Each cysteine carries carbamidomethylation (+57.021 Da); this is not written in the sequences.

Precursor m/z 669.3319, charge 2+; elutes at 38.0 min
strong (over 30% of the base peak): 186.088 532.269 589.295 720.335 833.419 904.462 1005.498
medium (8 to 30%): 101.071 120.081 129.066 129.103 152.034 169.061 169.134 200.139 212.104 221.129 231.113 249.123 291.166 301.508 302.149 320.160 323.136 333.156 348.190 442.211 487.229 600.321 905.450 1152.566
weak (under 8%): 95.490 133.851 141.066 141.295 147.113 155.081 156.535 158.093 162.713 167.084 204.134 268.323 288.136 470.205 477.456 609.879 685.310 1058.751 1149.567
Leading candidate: GQFTAIMGPSGSGK
Probability: 99%
Modified residues: none | Calculated mass: 1336.6445 Da | Precursor mass error: +3.5 ppm | Intensity explained: 74% | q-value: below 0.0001 | Organism: Streptomyces peucetius | Residues whose order the peaks leave open: G1-Q2, P9-S10
Marked peaks: imm. Q (101.071) | imm. F (120.081) | y1-H2O (129.103) | y1 (147.113) | GP internal (155.081) | a2 (158.093) | b2-NH3 (169.061) | b2 (186.088) | y2 (204.134) | FT-CO internal (221.129) | FT-H2O internal (231.113) | FT internal (249.123) | y3 (291.166) | FTA-H2O internal (302.149) | FTA internal (320.160) | b3 (333.156) | y4 (348.190) | b5-H2O (487.229) | y6 (532.269) | y7 (589.295) | y8 (720.335) | y9 (833.419) | y10 (904.462) | y11 (1005.498) | y12 (1152.566)

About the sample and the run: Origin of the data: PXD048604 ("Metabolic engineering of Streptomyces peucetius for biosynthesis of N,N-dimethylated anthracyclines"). The sample under study is from Streptomyces peucetius subsp. caesius. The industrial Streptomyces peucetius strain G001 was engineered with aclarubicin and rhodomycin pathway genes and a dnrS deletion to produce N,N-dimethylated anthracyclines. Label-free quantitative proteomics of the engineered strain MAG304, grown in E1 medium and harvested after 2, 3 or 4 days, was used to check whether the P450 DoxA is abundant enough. The proteins were cleaved with trypsin. Spectra were recorded on Q Exactive HF using HCD fragmentation.